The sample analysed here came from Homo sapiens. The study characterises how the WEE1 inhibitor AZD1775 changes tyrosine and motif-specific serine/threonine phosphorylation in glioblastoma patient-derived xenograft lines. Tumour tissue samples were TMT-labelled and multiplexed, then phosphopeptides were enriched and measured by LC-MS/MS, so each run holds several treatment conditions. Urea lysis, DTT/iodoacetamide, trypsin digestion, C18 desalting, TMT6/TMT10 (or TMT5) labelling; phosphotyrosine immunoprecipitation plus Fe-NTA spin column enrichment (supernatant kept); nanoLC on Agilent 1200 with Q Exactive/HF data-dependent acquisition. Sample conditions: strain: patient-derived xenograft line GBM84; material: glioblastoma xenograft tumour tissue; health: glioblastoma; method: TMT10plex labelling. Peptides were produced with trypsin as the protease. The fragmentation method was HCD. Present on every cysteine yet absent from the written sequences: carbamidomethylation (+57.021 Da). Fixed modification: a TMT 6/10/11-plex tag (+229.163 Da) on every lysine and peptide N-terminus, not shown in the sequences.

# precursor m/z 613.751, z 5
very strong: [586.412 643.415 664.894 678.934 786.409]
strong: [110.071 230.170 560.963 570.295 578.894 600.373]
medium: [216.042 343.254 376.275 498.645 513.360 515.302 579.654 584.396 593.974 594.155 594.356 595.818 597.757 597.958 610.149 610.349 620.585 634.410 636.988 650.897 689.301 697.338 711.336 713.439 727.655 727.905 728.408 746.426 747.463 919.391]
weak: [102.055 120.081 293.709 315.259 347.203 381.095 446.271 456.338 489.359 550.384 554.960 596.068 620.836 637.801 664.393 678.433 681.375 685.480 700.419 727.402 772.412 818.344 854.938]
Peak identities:
m/z 376.275: y1
m/z 489.359: y2
m/z 586.412: y3
m/z 293.709: y3++
m/z 685.480: y4
m/z 550.384: y6++
m/z 578.894: y7++
m/z 643.415: y8++
m/z 678.934: y9++
m/z 747.463: y10++
m/z 498.645: y10+++
m/z 579.654: y11+++
m/z 343.254: b1
m/z 456.338: b2
m/z 513.360: b3
m/z 584.396: b4
m/z 713.439: b5
m/z 600.373: b7++
m/z 664.894: b8++
m/z 786.409: b9++
m/z 854.938: b10++
m/z 570.295: b10+++
m/z 593.974: b11+++
m/z 636.988: b12+++
m/z 634.410: y8-H2O++
m/z 315.259: a1
m/z 594.155: precursor-H3PO4^5
m/z 610.149: precursor-H2O^5
m/z 610.349: precursor-NH3^5
m/z 381.095: internal Y(ph)H
m/z 102.055: E immonium
m/z 110.071: H immonium
m/z 216.042: Y(ph) immonium
m/z 230.170: tag ion
m/z 594.356: precursor-H3PO4^5 iso1
Candidate peptides:
- LLGAEEKEY(ph)HAEGGKVPIK 0.99
Modifications: phosphorylation on Y9
Formula: C125[13C]16H231N28[15N]4O40P
Monoisotopic mass: 3063.7181 Da
Cleavages seen: 16 of 18
Source protein: Epidermal growth factor receptor (EGFR, P00533)
Protein positions: 861-879
Neutral mass: 3063.719 Da
Stretches of unproven order: E6-K7, G14-K15